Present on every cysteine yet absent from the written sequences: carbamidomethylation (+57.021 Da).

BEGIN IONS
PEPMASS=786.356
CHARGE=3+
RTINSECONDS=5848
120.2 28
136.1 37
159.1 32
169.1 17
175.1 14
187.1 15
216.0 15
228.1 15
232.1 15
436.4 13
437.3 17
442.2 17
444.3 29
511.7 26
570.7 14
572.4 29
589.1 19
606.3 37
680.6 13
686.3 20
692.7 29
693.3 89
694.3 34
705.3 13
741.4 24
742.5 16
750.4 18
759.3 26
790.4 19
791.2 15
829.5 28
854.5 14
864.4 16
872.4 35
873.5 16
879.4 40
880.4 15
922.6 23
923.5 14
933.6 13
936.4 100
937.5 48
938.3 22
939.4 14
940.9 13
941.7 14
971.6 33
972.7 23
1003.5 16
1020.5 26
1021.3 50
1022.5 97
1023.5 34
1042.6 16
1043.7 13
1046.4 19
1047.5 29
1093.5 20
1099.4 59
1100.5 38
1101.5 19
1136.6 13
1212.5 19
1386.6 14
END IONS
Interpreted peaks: y1 +R = 175.1, y5 = 606.3, y6 +S = 693.3, y7 +W = 879.4, y8 +G = 936.4, y9 +Y = 1099.4, y12 +ASQ[Deamidated] = 1386.6, b7 = 759.3, b8 +L = 872.4, b9 +V = 971.6, b10 +A = 1042.6, b7-H2O = 741.4, b8-H2O = 854.5, a2 = 187.1, Y immonium = 136.1, W immonium = 159.1, y6 13C = 694.3, b8 13C = 873.5, y7 13C = 880.4, y8 13C = 937.5, b9 13C = 972.7, y9 13C = 1100.5
Sequence: LTESPCALVASQ[Deamidated]YGWSGNMER
Confidence: low, 40%
Neutral mass: 2356.046 Da

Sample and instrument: The sample is from Homo sapiens. The proteins were cleaved with trypsin. Fragmentation by HCD; spectra measured on Orbitrap Eclipse. Fragment tolerance: 0.5 m/z.